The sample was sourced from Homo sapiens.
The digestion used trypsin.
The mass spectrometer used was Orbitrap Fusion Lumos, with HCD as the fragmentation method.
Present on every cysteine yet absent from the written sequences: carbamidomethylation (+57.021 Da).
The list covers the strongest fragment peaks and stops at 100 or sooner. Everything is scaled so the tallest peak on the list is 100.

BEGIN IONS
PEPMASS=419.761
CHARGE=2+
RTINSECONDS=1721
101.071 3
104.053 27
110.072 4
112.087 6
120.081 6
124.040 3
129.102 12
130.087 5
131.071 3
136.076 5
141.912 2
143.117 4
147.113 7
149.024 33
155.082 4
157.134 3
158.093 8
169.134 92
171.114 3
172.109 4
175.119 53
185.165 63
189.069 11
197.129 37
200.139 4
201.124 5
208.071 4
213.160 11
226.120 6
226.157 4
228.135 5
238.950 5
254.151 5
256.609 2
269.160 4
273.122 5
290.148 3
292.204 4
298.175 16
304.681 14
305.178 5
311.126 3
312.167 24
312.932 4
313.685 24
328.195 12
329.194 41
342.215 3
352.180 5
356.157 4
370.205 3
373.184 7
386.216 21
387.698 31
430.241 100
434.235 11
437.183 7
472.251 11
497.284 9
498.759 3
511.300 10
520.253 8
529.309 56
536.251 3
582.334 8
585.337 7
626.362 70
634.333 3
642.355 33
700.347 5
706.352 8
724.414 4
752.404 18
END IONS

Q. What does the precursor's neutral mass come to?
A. Evaluating 2 × (m/z − 1.00728) gives 837.507 Da.

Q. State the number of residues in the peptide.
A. It has 8 residues.

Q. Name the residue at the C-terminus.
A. That is arginine (R).

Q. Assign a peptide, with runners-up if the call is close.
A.
1. LVPVTPGR	0.99

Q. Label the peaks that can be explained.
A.
175.119,y1
329.194,y3
430.241,y4
529.309,y5
626.362,y6
313.685,y6++
213.160,b2
158.093,y1-NH3
312.167,y3-NH3
511.300,y5-H2O
304.681,y6-H2O++
292.204,b3-H2O
185.165,a2
155.082,int(PG)
169.134,int(VP-CO)
197.129,int(VP)
201.124,int(VT)
298.175,int(PVT)
112.087,immonium R-NH3